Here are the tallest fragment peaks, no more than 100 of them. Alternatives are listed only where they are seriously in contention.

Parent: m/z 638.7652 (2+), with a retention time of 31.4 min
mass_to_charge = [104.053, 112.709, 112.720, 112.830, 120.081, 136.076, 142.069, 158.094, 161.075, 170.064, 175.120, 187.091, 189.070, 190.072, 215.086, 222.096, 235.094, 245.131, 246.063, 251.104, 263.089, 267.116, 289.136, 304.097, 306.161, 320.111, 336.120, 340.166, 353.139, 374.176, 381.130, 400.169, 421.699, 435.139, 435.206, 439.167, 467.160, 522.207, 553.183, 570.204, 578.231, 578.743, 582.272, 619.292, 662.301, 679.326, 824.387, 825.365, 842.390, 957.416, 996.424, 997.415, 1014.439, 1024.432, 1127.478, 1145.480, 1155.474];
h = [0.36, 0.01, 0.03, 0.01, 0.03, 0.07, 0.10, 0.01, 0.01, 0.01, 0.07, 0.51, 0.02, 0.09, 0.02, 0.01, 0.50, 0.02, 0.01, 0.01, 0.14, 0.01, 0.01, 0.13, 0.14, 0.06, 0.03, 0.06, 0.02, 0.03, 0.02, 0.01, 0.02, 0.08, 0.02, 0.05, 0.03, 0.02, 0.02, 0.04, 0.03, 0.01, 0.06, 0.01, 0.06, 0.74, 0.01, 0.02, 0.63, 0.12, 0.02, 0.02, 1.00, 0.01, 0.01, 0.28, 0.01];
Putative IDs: {"MMGDYPFEMR": "almost certain, 99%"}
Formula: C55H81N13O16S3 | Explained intensity: 81% | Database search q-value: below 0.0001 | Taxon: Nitratidesulfovibrio vulgaris | Measured neutral mass: 1275.516 Da
Identified fragments: 175.12 (y1+), 306.16 (y2+), 435.21 (y3+), 582.27 (y4+), 679.33 (y5+), 340.17 (y5++), 842.39 (y6+), 421.70 (y6++), 957.42 (y7+), 1014.44 (y8+), 1145.48 (y9+), 263.09 (b2+), 320.11 (b3+), 435.14 (b4+), 158.09 (y1-NH3+), 289.14 (y2-NH3+), 662.30 (y5-NH3+), 824.39 (y6-H2O+), 825.37 (y6-NH3+), 996.42 (y8-H2O+), 997.42 (y8-NH3+), 1127.48 (y9-H2O+), 235.09 (a2+), 161.08 (int. MG-CO), 189.07 (int. MG), 245.13 (int. PF), 304.10 (int. MGD), 336.12 (int. GDY), 467.16 (int. MGDY), 104.05 (M immonium), 120.08 (F immonium), 136.08 (Y immonium)

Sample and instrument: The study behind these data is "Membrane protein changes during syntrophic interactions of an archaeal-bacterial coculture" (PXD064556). Species in the dataset: Nitratidesulfovibrio vulgaris str. Hildenborough and Methanococcus maripaludis S2. Sample details: material: whole cells; medium: CCMA medium, anaerobic, 37 °C; time: stationary phase. The peptides come from proteins digested with trypsin. The mass spectrometer used was Orbitrap Exploris 480, with HCD as the fragmentation method.